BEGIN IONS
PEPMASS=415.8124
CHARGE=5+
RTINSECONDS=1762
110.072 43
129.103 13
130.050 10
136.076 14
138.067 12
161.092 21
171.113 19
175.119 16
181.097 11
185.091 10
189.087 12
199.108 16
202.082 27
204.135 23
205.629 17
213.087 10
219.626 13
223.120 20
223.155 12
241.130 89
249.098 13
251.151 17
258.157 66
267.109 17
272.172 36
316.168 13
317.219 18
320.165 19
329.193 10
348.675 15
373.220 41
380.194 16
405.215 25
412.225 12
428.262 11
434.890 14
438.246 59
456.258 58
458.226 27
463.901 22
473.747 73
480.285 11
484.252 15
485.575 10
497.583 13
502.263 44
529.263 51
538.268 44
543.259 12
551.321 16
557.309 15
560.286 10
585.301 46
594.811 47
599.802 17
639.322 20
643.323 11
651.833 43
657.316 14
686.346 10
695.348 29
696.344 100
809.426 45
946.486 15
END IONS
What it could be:
  TRPTETSNLEHLGHETPR (secure, 99%)
PTMs: none
Theoretical neutral mass: 2074.0192 Da
From protein: N-acetylglucosamine-1-phosphotransferase subunit gamma (GNPTG, Q9UJJ9)
Taxon: Homo sapiens
Neutral mass: 2074.026 Da
Peak annotations: 175.119: y1+ | 272.172: y2+ | 373.220: y3+ | 502.263: y4+ | 639.322: y5+ | 320.165: y5++ | 696.344: y6+ | 348.675: y6++ | 809.426: y7+ | 405.215: y7++ | 946.486: y8+ | 473.747: y8++ | 316.168: y8+++ | 538.268: y9++ | 594.811: y10++ | 651.833: y11++ | 434.890: y11+++ | 695.348: y12++ | 463.901: y12+++ | 497.583: y13+++ | 258.157: b2+ | 456.258: b4+ | 585.301: b5+ | 686.346: b6+ | 484.252: y4-H2O+ | 529.263: y9-H2O++ | 643.323: y11-NH3++ | 241.130: b2-NH3+ | 438.246: b4-H2O+ | 219.626: b4-H2O++ | 428.262: a4+ | 557.309: a5+ | 161.092: TS-CO internal | 171.113: LG internal | 181.097: PT-H2O internal | 189.087: TS internal | 199.108: PT internal | 202.082: SN internal | 223.155: HL-CO internal | 249.098: EH-H2O internal | 251.151: HL internal | 267.109: EH internal | 380.194: LEH internal | 110.072: H immonium

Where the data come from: Sample organism: Homo sapiens. The method of fragmentation was HCD.